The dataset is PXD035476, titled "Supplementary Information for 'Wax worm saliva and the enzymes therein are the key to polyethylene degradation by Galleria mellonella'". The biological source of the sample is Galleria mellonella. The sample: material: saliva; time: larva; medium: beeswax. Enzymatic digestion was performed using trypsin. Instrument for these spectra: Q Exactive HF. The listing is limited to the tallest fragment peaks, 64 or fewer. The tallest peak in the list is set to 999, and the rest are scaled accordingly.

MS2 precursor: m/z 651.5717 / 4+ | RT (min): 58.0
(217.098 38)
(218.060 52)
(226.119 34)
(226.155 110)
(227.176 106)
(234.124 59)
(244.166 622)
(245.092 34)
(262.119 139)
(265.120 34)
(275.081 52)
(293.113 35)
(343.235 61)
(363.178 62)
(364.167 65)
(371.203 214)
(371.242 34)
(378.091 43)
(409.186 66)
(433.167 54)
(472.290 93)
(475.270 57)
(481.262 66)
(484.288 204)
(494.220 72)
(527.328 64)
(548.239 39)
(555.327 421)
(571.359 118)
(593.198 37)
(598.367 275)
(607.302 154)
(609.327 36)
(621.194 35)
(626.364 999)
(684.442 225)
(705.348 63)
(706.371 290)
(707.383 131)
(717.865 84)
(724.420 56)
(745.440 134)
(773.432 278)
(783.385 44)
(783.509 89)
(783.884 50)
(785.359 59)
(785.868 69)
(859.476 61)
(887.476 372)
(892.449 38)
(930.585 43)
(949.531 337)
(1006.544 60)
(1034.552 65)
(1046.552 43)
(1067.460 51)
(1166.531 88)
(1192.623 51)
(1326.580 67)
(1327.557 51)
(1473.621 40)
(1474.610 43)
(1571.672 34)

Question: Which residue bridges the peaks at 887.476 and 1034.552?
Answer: The distance between the peaks is 147.076, which fits the residue mass of phenylalanine (F), 147.068.

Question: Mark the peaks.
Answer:
- y2 +PK, 244.166
- y3 +V, 343.235
- y6 +HML, 724.420
- y8 +PQ, 949.531
- y8 2+, 475.270
- y10 +GW, 1192.623
- y12 2+ +GC(cam), 705.348
- y13 2+ +C(cam), 785.359
- b3 +RVD, 371.203
- b4 +L, 484.288
- b5 +A, 555.327
- b6 +A, 626.364
- b7 +F, 773.432
- b8 +N, 887.476
- b9 +F, 1034.552
- y2-H2O, 226.155
- a5, 527.328
- a6, 598.367
- a7, 745.440
- a8, 859.476
- a9, 1006.544
- internal C(cam)G, 218.060
- internal PQ, 226.119
- internal FN-CO, 234.124
- internal FN, 262.119
- internal GC(cam)G, 275.081
- internal PQH, 363.178
- internal C(cam)GC(cam), 378.091
- internal FNF, 409.186
- internal HMLV, 481.262
- internal PQHM, 494.220
- internal PQHML, 607.302
- internal PQHMLV, 706.371
- y13 2+ 13C, 785.868

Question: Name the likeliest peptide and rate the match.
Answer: RVDLAAFNFC(cam)GC(cam)GWPQHMLVPK
Estimated confidence: secure
Lower-ranked matches: n/a